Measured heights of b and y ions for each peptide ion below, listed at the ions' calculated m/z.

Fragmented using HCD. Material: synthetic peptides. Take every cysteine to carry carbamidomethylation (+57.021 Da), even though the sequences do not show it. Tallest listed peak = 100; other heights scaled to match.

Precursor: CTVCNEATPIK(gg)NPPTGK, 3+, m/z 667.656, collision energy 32
(499.287 : 100) (y5)
(533.306 : 53) (y9++)
(1065.605 : 53) (y9)
(613.330 : 25) (y6)
(855.468 : 18) (y7)
(262.086 : 15) (b2)
(402.235 : 14) (y4)
(764.270 : 12) (b6)
(968.552 : 10) (y8)
(147.113 : 9) (y1)
(204.134 : 9) (y2)
(361.154 : 8) (b3)
(583.830 : 8) (y10++)
(1166.653 : 7) (y10)
(305.182 : 5) (y3)
(521.185 : 5) (b4)
(1237.690 : 5) (y11)
(635.228 : 4) (b5)

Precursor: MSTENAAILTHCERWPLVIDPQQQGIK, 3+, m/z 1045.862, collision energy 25
(798.447 : 100) (y7)
(1169.562 : 83) (b11)
(1159.607 : 50) (y19++)
(1052.542 : 33) (y17++)
(1103.065 : 33) (y18++)
(1216.149 : 33) (y20++)
(1251.668 : 33) (y21++)

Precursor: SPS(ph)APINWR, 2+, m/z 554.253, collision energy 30
(685.378 : 100) (y5)
(343.193 : 45) (y5++)
(185.092 : 29) (b2)
(756.415 : 24) (y6)
(510.737 : 23) (y8++)
(588.325 : 14) (y4)
(923.414 : 14) (y7)
(175.119 : 12) (y1)
(475.241 : 11) (y3)
(361.198 : 7) (y2)
(352.090 : 4) (b3)
(423.128 : 4) (b4)
(378.711 : 3) (y6++)

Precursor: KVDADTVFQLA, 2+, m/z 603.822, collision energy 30
(729.378 : 100) (b7)
(1004.505 : 63) (b9)
(203.139 : 40) (y2)
(876.446 : 34) (b8)
(438.727 : 11) (b8++)
(630.309 : 11) (b6)
(529.262 : 7) (b5)
(331.198 : 5) (y3)
(343.198 : 4) (b3)
(365.193 : 4) (b7++)
(502.756 : 4) (b9++)
(559.298 : 4) (b10++)
(414.235 : 2) (b4)
(478.266 : 2) (y4)